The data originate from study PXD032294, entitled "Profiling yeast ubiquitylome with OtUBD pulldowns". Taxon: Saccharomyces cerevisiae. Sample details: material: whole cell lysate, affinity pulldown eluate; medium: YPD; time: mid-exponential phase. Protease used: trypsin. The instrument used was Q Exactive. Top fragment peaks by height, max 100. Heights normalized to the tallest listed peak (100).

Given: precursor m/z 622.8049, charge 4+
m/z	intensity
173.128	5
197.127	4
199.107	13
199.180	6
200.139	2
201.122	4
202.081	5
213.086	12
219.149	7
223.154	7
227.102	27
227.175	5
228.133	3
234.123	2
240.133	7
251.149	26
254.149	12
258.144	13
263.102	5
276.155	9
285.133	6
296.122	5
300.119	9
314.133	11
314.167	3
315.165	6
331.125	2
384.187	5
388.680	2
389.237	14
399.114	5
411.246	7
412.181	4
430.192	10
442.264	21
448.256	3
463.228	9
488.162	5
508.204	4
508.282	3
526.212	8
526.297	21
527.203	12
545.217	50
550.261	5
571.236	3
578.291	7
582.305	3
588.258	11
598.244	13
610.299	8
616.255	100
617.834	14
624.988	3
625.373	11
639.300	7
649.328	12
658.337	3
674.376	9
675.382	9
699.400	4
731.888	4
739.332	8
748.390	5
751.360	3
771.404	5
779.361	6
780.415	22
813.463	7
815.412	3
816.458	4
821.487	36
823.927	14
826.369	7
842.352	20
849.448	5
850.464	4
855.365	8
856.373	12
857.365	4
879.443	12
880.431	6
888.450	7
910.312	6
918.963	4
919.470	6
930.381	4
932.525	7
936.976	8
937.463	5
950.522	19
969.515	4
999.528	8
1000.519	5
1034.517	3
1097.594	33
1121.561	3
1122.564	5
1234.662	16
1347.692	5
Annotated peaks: 276.155 = y2 +EK, 389.237 = y3 +L, 526.297 = y4 +H, 625.373 = y5 +V, 821.487 = y7 +PV, 411.246 = y7++, 950.522 = y8 +E, 1097.594 = y9 +F, 1234.662 = y10 +H, 617.834 = y10++, 674.376 = y11++ +I, 731.888 = y12++ +D, 780.415 = y13++ +P, 823.927 = y14++ +S, 888.450 = y15++ +E, 936.976 = y16++ +P, 624.988 = y16+++, 258.144 = b2 +KE, 315.165 = b3 +G, 430.192 = b4 +D, 545.217 = b5 +D, 616.255 = b6 +A, 842.352 = b8 +PE, 571.236 = b11++ +SPD, 508.282 = y4-H2O, 932.525 = y8-H2O, 771.404 = y13-H2O++, 815.412 = y14-NH3++, 879.443 = y15-H2O++, 240.133 = b2-H2O, 412.181 = b4-H2O, 527.203 = b5-H2O, 598.244 = b6-H2O, 300.119 = b6-NH3++, 588.258 = a6, 197.127 = PV internal, 199.107 = PE-CO internal, 213.086 = PD internal, 223.154 = IH-CO internal, 227.102 = PE internal, 251.149 = IH internal, 285.133 = HF internal, 296.122 = PES-H2O internal, 314.133 = PES internal, 463.228 = PDIH internal, 526.212 = PESPD internal, 610.299 = PDIHF internal, 639.300 = PESPDI internal, 675.382 = PVVHLE internal
Likeliest peptide: KEGDDAPESPDIHFEPVVHLEK [99%]
Modified residues: none
Molecular formula: C110H166N28O38
Theoretical neutral mass: 2487.1918 Da
Precursor mass error: -0.5 ppm
Intensity explained: 71%
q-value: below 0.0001
Precursor neutral mass: 2487.190 Da
Order taken from the database: K1-E2, P16-V17, E21-K22